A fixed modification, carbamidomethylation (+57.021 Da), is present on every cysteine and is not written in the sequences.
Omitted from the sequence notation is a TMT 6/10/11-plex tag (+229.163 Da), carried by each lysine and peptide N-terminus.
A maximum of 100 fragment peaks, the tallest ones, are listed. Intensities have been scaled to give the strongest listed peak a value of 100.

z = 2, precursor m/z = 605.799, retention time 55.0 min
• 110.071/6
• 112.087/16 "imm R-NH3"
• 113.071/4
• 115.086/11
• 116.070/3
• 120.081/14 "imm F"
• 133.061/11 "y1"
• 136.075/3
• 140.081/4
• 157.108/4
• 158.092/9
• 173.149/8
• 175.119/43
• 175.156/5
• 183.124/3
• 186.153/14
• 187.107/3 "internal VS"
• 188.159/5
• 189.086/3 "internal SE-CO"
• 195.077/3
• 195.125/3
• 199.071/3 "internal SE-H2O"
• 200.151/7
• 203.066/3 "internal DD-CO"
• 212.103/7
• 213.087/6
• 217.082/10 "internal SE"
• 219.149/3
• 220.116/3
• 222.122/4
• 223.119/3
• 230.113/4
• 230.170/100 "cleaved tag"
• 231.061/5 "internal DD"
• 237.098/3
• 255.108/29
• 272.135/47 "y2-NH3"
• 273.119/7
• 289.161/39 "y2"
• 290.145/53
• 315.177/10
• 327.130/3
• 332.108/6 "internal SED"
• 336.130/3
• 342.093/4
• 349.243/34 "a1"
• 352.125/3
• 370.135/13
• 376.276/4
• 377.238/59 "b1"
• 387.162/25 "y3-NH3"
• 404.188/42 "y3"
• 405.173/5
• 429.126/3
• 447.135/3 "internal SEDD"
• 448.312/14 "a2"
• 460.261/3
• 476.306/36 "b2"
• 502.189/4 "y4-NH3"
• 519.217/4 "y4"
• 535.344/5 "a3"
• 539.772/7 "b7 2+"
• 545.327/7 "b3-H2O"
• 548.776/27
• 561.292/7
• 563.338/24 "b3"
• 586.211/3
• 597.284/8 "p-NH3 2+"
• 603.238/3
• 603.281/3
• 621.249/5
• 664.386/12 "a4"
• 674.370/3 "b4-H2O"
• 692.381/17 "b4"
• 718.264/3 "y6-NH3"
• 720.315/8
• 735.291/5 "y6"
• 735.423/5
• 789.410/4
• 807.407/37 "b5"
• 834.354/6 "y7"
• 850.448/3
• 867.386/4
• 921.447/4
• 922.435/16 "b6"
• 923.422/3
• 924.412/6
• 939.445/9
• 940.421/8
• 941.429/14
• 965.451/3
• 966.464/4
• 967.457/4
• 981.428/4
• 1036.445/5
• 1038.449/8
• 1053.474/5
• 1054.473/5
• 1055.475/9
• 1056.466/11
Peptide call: FVSEDDRN
P(correct): 99%
Close rivals: none
PTMs: only the fixed ones | Chemical formula: C48[13C]4H80N13[15N]O19 | Share of listed intensity explained: 57% | Bond coverage: 7 of 7 | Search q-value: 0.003 | Precursor neutral mass: 1209.583 Da | Stretches of unproven order: none

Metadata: Taxonomy: Homo sapiens. Cells treated with JPH203 for 1 day; proteins digested, TMT-labelled, phosphopeptides enriched by immobilized metal affinity chromatography (IMAC) or whole proteome analysed; fractionated; LC-MS/MS on Q Exactive with MS2-based TMT quantitation. Recorded for this sample: strain: KKU-055; material: biliary tract cancer cells; extract: whole proteome. Digestion was done with trypsin. Measured on Q Exactive.